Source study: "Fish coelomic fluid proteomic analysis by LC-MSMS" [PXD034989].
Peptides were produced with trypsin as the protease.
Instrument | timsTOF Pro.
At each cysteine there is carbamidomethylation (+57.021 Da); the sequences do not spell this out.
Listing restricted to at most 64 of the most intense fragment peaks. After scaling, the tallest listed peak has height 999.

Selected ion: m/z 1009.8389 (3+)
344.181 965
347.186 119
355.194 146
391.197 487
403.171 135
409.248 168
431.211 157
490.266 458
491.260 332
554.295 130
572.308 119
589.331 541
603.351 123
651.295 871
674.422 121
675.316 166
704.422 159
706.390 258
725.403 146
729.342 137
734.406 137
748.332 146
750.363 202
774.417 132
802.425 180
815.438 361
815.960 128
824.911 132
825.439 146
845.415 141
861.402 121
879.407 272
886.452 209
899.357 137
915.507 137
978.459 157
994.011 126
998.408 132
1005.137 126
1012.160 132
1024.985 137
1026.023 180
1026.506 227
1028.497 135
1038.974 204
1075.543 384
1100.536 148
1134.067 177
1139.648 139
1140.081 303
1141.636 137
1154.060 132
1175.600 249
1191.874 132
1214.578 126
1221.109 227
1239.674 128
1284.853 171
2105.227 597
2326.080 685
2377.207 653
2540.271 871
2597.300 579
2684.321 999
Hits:
1. YINVVIPGREEYLTLCEVEVYGSPLD, 90%
Monoisotopic mass: 3026.4947 Da | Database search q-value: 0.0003 | Measured neutral mass: 3026.495 Da
Fragment ions: 344.181 (y3), 431.211 (y4), 651.295 (y6), 750.363 (y7), 879.407 (y8), 2326.080 (y20), 391.197 (b3), 490.266 (b4), 589.331 (b5), 1141.636 (b10), 2377.207 (b20), 2540.271 (b21), 2597.300 (b22), 2684.321 (b23), 861.402 (y8-H2O), 572.308 (b5-NH3), 815.438 (b14-H2O++), 355.194 (internal GSPL)